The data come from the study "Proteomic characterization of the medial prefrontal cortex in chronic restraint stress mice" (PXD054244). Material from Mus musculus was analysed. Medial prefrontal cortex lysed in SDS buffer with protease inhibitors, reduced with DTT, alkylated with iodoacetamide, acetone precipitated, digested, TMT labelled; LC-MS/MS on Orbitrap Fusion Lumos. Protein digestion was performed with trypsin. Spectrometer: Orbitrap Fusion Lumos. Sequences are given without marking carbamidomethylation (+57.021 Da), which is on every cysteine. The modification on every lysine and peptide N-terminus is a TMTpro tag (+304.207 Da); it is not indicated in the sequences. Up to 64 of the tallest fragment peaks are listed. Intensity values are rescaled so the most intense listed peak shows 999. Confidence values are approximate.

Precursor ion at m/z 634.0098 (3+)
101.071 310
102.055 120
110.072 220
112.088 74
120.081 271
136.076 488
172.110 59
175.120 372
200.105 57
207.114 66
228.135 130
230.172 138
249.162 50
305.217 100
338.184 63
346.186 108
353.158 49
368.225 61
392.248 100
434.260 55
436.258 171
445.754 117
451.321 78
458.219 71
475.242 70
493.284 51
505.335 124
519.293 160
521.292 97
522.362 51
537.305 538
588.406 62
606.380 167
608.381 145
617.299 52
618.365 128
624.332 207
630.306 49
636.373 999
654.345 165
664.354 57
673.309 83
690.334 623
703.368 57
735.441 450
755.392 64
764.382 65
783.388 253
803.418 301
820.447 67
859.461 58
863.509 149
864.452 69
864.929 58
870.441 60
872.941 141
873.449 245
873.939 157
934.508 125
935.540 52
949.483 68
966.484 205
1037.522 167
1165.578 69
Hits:
#1 MTVVQAYIGGTHYR - confident
Mods: only the fixed ones; Molecular formula: C79[13C]7H135N21[15N]2O23S; Theoretical neutral mass: 1898.9997 Da; Share of listed intensity explained: 62%; Cleavages seen: 11 of 13; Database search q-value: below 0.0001; Protein's organism: Mus musculus
Peak annotations:
ion	m/z
imm Q	101.071
imm H	110.072
imm R-NH3	112.088
imm Y	136.076
internal QA-CO	172.110
y1+	175.120
internal QA	200.105
internal VQ	228.135
tag ion	305.217
y2+	338.184
internal GGTH	353.158
b1+	436.258
y3-NH3+	458.219
y3+	475.242
b2-H2O+	519.293
b2+	537.305
a3+	608.381
b3-H2O+	618.365
b3+	636.373
y6-NH3+	673.309
y6+	690.334
b4+	735.441
y7+	803.418
b5+	863.509
y8+	966.484
y9+	1037.522
y10+	1165.578